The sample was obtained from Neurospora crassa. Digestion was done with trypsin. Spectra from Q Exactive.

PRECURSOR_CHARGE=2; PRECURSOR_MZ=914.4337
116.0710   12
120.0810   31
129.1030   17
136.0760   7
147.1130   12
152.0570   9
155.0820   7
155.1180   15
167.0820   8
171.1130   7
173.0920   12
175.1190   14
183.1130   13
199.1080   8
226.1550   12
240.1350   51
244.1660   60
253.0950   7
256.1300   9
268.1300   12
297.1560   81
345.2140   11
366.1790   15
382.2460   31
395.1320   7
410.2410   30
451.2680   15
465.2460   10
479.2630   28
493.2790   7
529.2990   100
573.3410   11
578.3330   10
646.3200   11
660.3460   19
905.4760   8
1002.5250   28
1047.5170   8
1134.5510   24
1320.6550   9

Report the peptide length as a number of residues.
Number of residues: 18.

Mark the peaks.
147.1130 y1; 244.1660 y2; 345.2140 y3; 529.2990 y5; 660.3460 y6; 1047.5170 y10; 1134.5510 y11; 1320.6550 y13; 395.1320 b4; 129.1030 y1-H2O; 226.1550 y2-H2O; 183.1130 b2-H3PO4; 240.1350 b3-H3PO4; 297.1560 b4-H3PO4; 410.2410 b5-H3PO4; 253.0950 a2; 155.0820 internal-TA-H2O; 171.1130 internal-IG; 173.0920 internal-TA; 199.1080 internal-TP

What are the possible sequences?
- S[+79.9663]IGGLSVSTNTAMPSTPK - confident

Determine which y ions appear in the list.
y1, y2, y3, y5, y6, y10, y11 and y13.

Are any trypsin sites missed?
None were missed.

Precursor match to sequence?
The m/z calculates to 914.4315, so the error is +2.4 ppm.